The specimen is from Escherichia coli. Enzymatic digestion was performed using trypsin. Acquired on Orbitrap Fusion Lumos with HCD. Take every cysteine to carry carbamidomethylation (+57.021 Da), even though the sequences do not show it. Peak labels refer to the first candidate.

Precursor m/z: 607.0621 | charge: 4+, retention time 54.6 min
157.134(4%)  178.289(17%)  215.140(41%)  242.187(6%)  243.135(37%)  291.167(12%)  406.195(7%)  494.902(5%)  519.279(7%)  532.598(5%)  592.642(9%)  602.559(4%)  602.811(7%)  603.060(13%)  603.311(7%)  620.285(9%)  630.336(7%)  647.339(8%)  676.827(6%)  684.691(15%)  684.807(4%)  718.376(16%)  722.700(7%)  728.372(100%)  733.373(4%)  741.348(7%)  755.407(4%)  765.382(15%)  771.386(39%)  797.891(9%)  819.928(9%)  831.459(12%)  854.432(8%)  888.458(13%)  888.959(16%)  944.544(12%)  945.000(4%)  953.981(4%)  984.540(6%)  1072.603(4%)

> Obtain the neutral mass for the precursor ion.
Mass (neutral) 2424.219 Da, computed as (m/z − 1.00728) × 4.

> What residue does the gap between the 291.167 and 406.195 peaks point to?
Measured gap 115.028 versus residue mass 115.027: a match to aspartate (D).

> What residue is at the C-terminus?
Lysine (K).

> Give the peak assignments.
291.167: y3 | 406.195: y4 | 519.279: y5 | 647.339: y6 | 718.376: y7 | 831.459: y8 | 944.544: y9 | 1072.603: y10 | 755.407: y14(2+) | 819.928: y15(2+) | 888.458: y16(2+) | 592.642: y16(3+) | 945.000: y17(2+) | 630.336: y17(3+) | 684.691: y18(3+) | 728.372: y19(3+) | 771.386: y20(3+) | 243.135: b2 | 741.348: b12(2+) | 797.891: b13(2+) | 854.432: b14(2+) | 953.981: b16(2+) | 215.140: a2 | 602.559: precursor-H2O(4+) | 602.811: precursor-NH3(4+) | 603.060: precursor-NH3(4+) 13C | 603.311: precursor-NH3(4+) 13C2 | 888.959: y16(2+) 13C

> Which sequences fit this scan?
LEMYLHEAQTHQLLAQLDSGK
How sure: 99%

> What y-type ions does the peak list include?
y3, y4, y5, y6, y7, y8, y9, y10, y14, y15, y16, y17, y18, y19 and y20.

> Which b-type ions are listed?
b2, b12, b13, b14 and b16.

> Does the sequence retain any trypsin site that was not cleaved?
Missed sites: 0.